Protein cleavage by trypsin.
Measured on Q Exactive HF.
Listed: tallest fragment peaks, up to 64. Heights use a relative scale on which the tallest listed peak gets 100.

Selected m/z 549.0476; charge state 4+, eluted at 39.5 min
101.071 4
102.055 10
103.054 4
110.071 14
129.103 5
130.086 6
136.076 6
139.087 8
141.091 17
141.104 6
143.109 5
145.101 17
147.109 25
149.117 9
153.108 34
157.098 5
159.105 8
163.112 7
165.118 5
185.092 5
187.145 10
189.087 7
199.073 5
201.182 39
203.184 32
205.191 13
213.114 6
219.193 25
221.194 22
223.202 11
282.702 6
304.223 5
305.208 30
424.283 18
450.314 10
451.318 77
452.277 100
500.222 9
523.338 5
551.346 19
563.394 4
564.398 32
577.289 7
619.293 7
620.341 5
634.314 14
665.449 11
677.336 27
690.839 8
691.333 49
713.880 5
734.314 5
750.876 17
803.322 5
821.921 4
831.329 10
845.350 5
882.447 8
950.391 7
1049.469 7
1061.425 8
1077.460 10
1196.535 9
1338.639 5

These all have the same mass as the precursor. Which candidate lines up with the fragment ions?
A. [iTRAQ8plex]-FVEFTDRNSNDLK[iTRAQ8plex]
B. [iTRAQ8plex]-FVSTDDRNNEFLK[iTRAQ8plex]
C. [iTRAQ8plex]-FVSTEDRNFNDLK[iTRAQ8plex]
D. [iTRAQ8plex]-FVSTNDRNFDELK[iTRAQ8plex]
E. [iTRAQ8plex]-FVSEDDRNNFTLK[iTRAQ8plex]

Option E. The b and y ions that match come to 6 for A, 7 for B, 6 for C, 7 for D and 12 for E.

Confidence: almost certain
Fragment matches:
452.28: b1
451.32: y1
691.33: b9^2
564.40: y2
551.35: b2
424.28: a1
634.31: b8^2
665.45: y3
102.06: immonium E
500.22: internal DRNN
882.45: b5
577.29: b7^2
282.70: y2^2
713.88: y9^2
821.92: y11^2